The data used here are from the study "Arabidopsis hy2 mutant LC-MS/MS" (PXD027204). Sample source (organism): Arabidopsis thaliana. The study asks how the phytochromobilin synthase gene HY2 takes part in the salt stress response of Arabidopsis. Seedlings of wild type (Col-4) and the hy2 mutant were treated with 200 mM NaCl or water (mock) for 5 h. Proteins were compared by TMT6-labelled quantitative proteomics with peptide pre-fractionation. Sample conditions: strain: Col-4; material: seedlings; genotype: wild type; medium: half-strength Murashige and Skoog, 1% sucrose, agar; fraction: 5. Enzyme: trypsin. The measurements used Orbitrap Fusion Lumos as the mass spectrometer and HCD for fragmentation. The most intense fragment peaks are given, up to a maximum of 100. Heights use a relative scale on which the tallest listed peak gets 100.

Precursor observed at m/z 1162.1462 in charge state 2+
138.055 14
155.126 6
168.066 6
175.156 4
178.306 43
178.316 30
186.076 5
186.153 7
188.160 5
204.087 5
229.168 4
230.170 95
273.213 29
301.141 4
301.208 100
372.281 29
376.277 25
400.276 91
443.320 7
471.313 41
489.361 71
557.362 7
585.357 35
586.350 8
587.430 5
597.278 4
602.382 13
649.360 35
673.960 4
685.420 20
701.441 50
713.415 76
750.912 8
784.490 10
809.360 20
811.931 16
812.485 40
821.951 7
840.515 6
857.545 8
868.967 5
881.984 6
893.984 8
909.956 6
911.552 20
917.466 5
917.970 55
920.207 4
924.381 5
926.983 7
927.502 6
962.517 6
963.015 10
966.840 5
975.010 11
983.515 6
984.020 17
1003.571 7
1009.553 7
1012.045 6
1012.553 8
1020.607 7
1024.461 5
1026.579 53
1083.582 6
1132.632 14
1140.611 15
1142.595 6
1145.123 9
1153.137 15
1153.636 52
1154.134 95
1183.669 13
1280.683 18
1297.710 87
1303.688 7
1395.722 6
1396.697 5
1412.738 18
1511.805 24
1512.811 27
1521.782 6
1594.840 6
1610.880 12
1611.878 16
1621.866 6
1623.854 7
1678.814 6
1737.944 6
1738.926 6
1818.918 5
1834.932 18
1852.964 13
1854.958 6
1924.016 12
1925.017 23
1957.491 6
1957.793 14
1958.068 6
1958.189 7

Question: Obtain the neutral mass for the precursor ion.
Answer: 2322.278 Da, obtained as 2 × (m/z − 1.00728).

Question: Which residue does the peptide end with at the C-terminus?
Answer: The residue is lysine (K).

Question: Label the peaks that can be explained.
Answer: 376.28 = y1 +K[TMT6plex]; 489.36 = y2 +L; 701.44 = y4 +PD; 857.55 = y5 +R; 1020.61 = y6 +Y; 1183.67 = y7 +Y; 1297.71 = y8 +N; 649.36 = y8++; 1412.74 = y9 +D; 1511.81 = y10 +V; 1610.88 = y11 +V; 1738.93 = y12 +Q; 1852.96 = y13 +N; 1924.02 = y14 +A; 962.52 = y14++; 1012.05 = y15++ +V; 301.21 = b1 +[TMT6plex]-A; 400.28 = b2 +V; 471.31 = b3 +A; 585.36 = b4 +N; 713.42 = b5 +Q; 812.49 = b6 +V; 911.55 = b7 +V; 1026.58 = b8 +D; 1303.69 = b10 +NY; 811.93 = b12++ +YR; 1834.93 = b14 +PD; 917.97 = b14++; 840.52 = y5-NH3; 1003.57 = y6-NH3; 1280.68 = y8-NH3; 1395.72 = y9-NH3; 1009.55 = b8-NH3; 273.21 = a1; 372.28 = a2; 443.32 = a3; 557.36 = a4; 685.42 = a5; 784.49 = a6; 1153.14 = p-H2O++; 1153.64 = p-NH3++; 597.28 = internal NYYR; 230.17 = tag ion; 963.02 = y14++ isotope; 1012.55 = y15++ isotope; 1154.13 = p-NH3++ isotope; 1512.81 = y10 isotope; 1611.88 = y11 isotope; 1925.02 = y14 isotope

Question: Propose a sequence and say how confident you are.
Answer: [TMT6plex]-AVANQVVDNYYRPDLK[TMT6plex] (firm, 99%)

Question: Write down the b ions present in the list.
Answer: b1, b2, b3, b4, b5, b6, b7, b8, b10, b12 and b14.